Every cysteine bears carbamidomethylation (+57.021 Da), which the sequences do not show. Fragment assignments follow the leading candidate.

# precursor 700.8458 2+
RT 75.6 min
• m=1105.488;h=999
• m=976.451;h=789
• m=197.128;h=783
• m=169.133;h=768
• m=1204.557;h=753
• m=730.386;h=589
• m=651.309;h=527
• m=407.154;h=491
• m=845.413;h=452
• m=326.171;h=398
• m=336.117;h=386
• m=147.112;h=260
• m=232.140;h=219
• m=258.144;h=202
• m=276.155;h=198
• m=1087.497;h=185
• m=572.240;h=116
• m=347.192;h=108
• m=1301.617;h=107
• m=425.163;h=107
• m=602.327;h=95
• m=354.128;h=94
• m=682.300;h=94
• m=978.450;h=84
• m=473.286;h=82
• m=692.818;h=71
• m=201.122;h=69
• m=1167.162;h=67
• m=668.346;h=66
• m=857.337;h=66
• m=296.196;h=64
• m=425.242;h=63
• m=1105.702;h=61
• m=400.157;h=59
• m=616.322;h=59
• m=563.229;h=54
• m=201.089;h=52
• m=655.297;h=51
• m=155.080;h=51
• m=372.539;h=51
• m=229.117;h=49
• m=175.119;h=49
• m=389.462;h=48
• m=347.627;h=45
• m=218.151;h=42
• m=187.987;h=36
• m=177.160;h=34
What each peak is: y1 (175.119) | y2 (232.140) | y4 (473.286) | y5 (602.327) | y6 (730.386) | y7 (845.413) | y8 (976.451) | y9 (1105.488) | y10 (1204.557) | y11 (1301.617) | y11^2 (651.309) | b2 (197.128) | b3 (296.196) | b4 (425.242) | y9-H2O (1087.497) | a2 (169.133) | VE-CO internal (201.122) | VE internal (229.117) | PVE internal (326.171) | PVEMD internal (572.240)
Shortlist:
1. VPVEMDQEQIGR, probability 0.99
Chemical formula: C58H97N17O21S | Error: +0.3 ppm | Explained intensity: 71% | Cleavages seen: 10 of 11 | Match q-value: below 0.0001 | Neutral mass: 1399.677 Da | Order not fixed by the main ion series: Q9-I10

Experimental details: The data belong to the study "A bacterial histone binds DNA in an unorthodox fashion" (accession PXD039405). Recorded for this sample: organism: Bdellovibrio bacteriovorus; material: cells; extract: whole cell extract; method: Q Exactive, HCD, 120 min gradient. Digest: trypsin. Ions fragmented via HCD.